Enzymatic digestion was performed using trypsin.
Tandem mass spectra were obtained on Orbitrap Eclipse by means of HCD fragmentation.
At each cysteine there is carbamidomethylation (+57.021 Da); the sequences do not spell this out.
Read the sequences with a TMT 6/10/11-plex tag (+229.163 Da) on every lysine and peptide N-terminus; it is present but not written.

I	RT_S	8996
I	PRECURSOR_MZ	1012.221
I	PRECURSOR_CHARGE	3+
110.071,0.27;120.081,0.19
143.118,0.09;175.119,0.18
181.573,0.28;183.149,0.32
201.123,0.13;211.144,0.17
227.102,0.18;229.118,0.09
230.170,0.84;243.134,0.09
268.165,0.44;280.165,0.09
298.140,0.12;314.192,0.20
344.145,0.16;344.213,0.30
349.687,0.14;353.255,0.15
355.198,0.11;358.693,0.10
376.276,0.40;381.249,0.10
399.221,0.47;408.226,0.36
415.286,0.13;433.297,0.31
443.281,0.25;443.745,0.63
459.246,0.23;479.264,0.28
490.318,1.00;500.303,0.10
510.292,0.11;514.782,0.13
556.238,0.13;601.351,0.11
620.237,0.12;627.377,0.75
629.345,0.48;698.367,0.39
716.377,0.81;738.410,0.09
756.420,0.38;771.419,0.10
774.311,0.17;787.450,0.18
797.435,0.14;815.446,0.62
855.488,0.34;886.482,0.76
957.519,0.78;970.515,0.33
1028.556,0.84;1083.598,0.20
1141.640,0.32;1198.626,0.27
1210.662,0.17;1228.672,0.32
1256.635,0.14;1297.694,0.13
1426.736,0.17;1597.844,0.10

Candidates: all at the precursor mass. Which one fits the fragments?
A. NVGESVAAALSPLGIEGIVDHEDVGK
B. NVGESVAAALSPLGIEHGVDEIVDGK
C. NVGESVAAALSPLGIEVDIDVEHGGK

C, which is NVGESVAAALSPLGIEVDIDVEHGGK.

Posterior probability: 99%
Assigned peaks:
  376.28 y1
  433.30 y2
  490.32 y3
  627.38 y4
  314.19 y4++
  756.42 y5
  855.49 y6
  970.52 y7
  1083.60 y8
  1198.63 y9
  1297.69 y10
  1426.74 y11
  344.21 b1
  443.28 b2
  500.30 b3
  629.35 b4
  716.38 b5
  815.45 b6
  886.48 b7
  957.52 b8
  1028.56 b9
  1141.64 b10
  1228.67 b11
  738.41 y5-H2O
  698.37 b5-H2O
  797.44 b6-H2O
  1210.66 b11-H2O
  415.29 a2
  601.35 a4
  787.45 a6
  183.15 int(PL-CO)
  201.12 int(LS)
  211.14 int(PL)
  229.12 int(EV)
  243.13 int(IE)
  268.17 int(PLG)
  344.15 int(EVD)
  355.20 int(SPLG)
  381.25 int(PLGI)
  399.22 int(GIEV)
  510.29 int(PLGIE)
  110.07 imm(H)
  230.17 intact tag